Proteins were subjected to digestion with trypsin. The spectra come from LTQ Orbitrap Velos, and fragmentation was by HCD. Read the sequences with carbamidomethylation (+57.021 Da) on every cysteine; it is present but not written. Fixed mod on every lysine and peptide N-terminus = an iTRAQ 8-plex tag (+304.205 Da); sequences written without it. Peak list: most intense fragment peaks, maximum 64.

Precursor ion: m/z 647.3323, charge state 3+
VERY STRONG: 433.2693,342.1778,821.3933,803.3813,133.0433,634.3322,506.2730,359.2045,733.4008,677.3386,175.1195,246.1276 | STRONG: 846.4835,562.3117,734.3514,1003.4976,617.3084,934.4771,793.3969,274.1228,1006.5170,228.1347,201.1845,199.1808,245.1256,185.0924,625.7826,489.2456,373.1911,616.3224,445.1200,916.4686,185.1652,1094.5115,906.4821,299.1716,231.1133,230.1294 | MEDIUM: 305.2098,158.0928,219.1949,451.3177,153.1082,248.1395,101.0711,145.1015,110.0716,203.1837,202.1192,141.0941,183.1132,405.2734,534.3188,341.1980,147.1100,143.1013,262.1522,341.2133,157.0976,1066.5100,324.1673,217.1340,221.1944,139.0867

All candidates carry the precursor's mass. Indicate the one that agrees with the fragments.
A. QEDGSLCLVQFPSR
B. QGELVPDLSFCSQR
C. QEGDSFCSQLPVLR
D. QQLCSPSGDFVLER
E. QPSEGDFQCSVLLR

QEDGSLCLVQFPSR, labeled A.

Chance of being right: 99%
Identified fragments: 433.2693 = b1, 342.1778 = y3-NH3, 821.3933 = b5, 803.3813 = b5-H2O, 133.0433 = Imm-C(cam), 634.3322 = y5, 506.2730 = y4, 359.2045 = y3, 733.4008 = y6, 677.3386 = b3, 175.1195 = y1, 246.1276 = int LC-CO, 846.4835 = y7, 562.3117 = b2, 617.3084 = y5-NH3, 934.4771 = b6, 793.3969 = a5, 274.1228 = int LC, 1006.5170 = y8, 228.1347 = int VQ, 245.1256 = y2-NH3, 185.0924 = int PS, 489.2456 = y4-NH3, 373.1911 = int CLV, 616.3224 = y5-H2O, 916.4686 = b6-H2O, 1094.5115 = b7, 906.4821 = a6, 305.2098 = cleaved tag, 158.0928 = y1-NH3, 101.0711 = Imm-Q, 405.2734 = a1, 534.3188 = a2, 341.1980 = y3-H2O, 262.1522 = y2, 341.2133 = int LVQ, 157.0976 = int PS-CO, 1066.5100 = a7